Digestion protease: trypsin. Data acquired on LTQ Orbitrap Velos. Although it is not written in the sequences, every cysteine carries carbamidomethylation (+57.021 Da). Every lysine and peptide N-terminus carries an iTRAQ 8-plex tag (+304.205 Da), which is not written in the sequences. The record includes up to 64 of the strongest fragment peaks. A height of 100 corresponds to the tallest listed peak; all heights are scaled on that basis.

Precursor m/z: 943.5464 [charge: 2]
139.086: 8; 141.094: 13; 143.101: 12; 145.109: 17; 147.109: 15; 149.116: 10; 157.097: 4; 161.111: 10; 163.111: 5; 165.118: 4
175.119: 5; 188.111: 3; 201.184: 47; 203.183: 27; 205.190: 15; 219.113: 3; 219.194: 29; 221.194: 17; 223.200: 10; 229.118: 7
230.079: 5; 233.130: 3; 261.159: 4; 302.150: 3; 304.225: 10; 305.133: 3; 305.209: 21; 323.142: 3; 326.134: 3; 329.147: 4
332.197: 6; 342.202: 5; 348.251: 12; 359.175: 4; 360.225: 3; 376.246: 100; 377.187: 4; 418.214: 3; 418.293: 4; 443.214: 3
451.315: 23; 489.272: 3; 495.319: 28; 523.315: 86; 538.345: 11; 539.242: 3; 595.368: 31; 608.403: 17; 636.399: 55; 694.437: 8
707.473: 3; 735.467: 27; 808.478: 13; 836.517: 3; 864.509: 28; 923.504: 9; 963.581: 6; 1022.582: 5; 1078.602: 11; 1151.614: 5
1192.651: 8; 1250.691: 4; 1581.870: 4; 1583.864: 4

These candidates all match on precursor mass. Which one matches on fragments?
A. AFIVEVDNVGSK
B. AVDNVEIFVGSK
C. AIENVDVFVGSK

The answer is A, AFIVEVDNVGSK. b and y ions matched to peaks: 16 for A, 6 for B and 6 for C.

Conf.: 0.99
Fragment assignments:
y1 451.315
y2 538.345
y3 595.368
y4 694.437
y5 808.478
y6 923.504
y8 1151.614
y9 1250.691
b1 376.246
b2 523.315
b3 636.399
b4 735.467
b5 864.509
b6 963.581
b7 1078.602
b8 1192.651
a1 348.251
a2 495.319
a3 608.403
a4 707.473
a5 836.517
VG internal 157.097
VE internal 229.118
FI internal 261.159
IVE internal 342.202
FIV internal 360.225
VEVD internal 443.214
whole tag 305.209